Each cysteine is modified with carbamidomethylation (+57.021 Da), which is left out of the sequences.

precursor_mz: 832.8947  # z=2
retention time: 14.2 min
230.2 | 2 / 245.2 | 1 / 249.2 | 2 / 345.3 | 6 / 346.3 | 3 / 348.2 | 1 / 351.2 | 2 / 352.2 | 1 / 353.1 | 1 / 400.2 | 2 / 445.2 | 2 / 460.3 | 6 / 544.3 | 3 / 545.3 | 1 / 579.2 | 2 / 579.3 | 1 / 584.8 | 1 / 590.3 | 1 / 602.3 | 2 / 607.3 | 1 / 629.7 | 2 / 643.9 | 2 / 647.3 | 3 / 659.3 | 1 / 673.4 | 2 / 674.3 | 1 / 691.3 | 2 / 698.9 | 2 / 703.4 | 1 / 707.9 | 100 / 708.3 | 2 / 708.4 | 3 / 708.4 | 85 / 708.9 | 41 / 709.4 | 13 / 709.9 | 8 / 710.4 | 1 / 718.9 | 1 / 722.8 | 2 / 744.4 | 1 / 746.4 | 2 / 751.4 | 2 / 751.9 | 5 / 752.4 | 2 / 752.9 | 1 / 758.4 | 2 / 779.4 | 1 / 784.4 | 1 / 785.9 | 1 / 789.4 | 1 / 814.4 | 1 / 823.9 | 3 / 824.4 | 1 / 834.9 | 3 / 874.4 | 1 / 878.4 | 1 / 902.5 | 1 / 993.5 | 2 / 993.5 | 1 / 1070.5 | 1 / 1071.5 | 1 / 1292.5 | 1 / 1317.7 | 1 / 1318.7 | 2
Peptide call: YSPPVENSSMIDPTK 99%
Modifications: none
Monoisotopic mass: 1663.7763 Da
From protein: Putative Xaa-Pro aminopeptidase FRA1 (FRA1, Q07825)
Location: 532-546
Cleavage: one end was not made by the enzyme
Order not shown by the fragments: E6-I11, P13-K15
Peak identities:
345.3,y3
445.2,b4
460.3,y4
544.3,b5
545.3,b5+i
698.9,y13-18^2
707.9,y13^2
751.4,y14^2
823.9,prec-18^2

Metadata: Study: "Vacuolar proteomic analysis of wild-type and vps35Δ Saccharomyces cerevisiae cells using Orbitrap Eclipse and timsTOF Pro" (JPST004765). Sample species: Saccharomyces cerevisiae. Label-free proteomics of vacuoles isolated from wild-type and vps35Δ (retromer-deficient) Saccharomyces cerevisiae BY4741 cells harvested at stationary phase. The aim is to identify retromer cargoes that accumulate on vacuoles when retromer fails and that promote vacuolar membrane curvature linked to lipid droplet degradation. Conditions of this sample: strain: BY4741; material: isolated vacuoles; genotype: wild type; time: stationary phase. Enzyme: trypsin. Fragment m/z values are accurate only to about 0.5.